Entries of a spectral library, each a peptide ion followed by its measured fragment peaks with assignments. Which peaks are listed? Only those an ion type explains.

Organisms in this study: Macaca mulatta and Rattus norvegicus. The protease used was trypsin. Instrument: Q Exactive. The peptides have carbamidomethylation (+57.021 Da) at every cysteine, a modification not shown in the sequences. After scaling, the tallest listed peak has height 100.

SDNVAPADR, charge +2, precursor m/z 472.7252
70.066[32] [immonium P]
72.081[19] [immonium V]
87.056[50] [immonium N]
175.071[9] [a2]
175.119[44] [y1]
203.066[21] [b2]
317.108[31] [b3]
458.234[92] [y4]
529.271[100] [y5]
628.340[22] [y6]
742.384[12] [y7]
Reliability: very high

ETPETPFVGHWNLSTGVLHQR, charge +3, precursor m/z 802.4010
175.118[17] [y1]
199.107[36] [internal-TP]
203.102[32] [a2]
213.087[11] [b2-H2O]
227.102[97] [internal-PE]
231.096[18] [b2]
310.138[16] [b3-H2O]
328.148[100] [b3]
440.237[17] [y3]
538.273[14] [internal-PFVGH]
553.320[34] [y4]
709.411[33] [y6]
897.481[48] [y8]
924.482[71] [y16^2]
975.001[13] [y17^2]
975.496[18] [y17^2 13C]
1010.571[15] [y9]
1124.608[50] [y10]
1310.701[46] [y11]
1504.762[16] [y13]
Reliability: very high

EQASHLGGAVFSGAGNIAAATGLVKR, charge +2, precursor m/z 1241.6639
175.118[46] [y1]
525.239[10] [a5]
535.224[35] [b5-H2O]
553.231[35] [b5]
572.385[6] [y5]
638.321[23] [a6]
648.304[7] [b6-H2O]
666.318[57] [b6]
673.434[9] [y6]
744.468[6] [y7]
780.356[6] [b8]
815.503[15] [y8]
823.407[6] [a9]
851.397[30] [b9]
886.536[18] [y9]
932.440[7] [b10-H2O]
950.466[24] [b10]
999.626[6] [y10]
1077.590[7] [y23^2]
1097.517[15] [b11]
1170.684[16] [y12]
1223.593[10] [b13-H2O]
1232.653[69] [p-H2O^2]
1298.741[28] [y14]
1385.796[35] [y15]
1532.867[57] [y16]
1631.891[25] [y17]
1702.926[16] [y18]
1759.979[32] [y19]
1816.997[100] [y20]
1930.071[39] [y21]
Reliability: very high

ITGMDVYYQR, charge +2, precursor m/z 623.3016
86.097[100] [immonium L/I]
101.071[12] [immonium Q]
104.053[14] [immonium M]
136.076[11] [immonium Y]
175.118[47] [y1]
187.143[21] [a2]
215.138[12] [b2]
629.302[13] [y4]
728.369[17] [y5]
843.394[15] [y6]
1031.466[61] [y8]
Reliability: very high